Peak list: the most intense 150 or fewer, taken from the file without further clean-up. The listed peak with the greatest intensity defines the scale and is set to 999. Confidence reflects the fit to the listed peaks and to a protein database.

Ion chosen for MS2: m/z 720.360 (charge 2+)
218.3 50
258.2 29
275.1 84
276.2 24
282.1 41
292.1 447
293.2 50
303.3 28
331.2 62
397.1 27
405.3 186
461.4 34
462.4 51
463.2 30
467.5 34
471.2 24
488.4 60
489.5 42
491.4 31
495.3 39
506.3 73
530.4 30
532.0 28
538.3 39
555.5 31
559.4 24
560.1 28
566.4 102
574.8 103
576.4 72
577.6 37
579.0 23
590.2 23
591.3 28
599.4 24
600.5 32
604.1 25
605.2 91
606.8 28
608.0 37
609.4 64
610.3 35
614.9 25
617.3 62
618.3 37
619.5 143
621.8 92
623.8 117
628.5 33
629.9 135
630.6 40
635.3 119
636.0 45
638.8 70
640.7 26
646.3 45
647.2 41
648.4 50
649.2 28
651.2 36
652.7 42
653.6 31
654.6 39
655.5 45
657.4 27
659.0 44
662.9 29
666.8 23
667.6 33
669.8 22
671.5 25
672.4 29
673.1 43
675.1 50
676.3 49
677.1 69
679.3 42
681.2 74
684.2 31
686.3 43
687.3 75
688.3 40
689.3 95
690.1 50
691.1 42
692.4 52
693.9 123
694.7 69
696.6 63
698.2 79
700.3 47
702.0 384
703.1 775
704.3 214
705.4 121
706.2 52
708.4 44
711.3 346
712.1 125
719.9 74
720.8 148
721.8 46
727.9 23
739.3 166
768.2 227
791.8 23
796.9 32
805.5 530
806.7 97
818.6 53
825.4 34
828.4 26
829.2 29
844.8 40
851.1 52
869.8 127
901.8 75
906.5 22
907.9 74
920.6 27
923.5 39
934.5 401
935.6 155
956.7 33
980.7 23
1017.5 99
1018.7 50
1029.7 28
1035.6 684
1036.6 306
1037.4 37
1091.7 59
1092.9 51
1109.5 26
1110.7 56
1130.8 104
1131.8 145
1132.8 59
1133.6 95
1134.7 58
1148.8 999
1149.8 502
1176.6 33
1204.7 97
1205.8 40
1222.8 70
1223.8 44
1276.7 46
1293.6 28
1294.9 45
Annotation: y2 = 218.3, b2-NH3 = 275.1, b2 = 292.1, y3 = 331.2, b3 = 405.3, y4 = 462.4, b4-H2O = 488.4, b4 = 506.3, y10²⁺ = 574.8, y5 = 576.4, b5-H2O = 617.3, y11-H2O²⁺ = 629.9, b5 = 635.3, precursor-H2O²⁺ = 711.3, y7 = 805.5, y7 iso1 = 806.7, y8 = 934.5, y8 iso1 = 935.6, y9-H2O = 1017.5, y9-H2O iso1 = 1018.7, y9 = 1035.6, y9 iso1 = 1036.6, b9 = 1109.5, y10-H2O = 1130.8, y10 = 1148.8, y10 iso1 = 1149.8, b10-H2O = 1204.7, b10-H2O iso1 = 1205.8, b11 = 1293.6
Call: YQLTETQNMIAK [99%]
Chemical formula: C62H102N16O21S
Intensity explained: 44%
Cleavages seen: 9 of 11
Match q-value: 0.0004
Protein match: Phosphoribosylformylglycinamidine synthase (SAMN02745229_03150, A0A1M6BFQ8)
Precursor neutral mass: 1438.705 Da

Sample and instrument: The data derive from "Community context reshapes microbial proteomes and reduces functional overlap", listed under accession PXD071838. The protease used was trypsin. Fragmentation = CID. Fragments were measured at unit resolution, so match them within 0.5 m/z.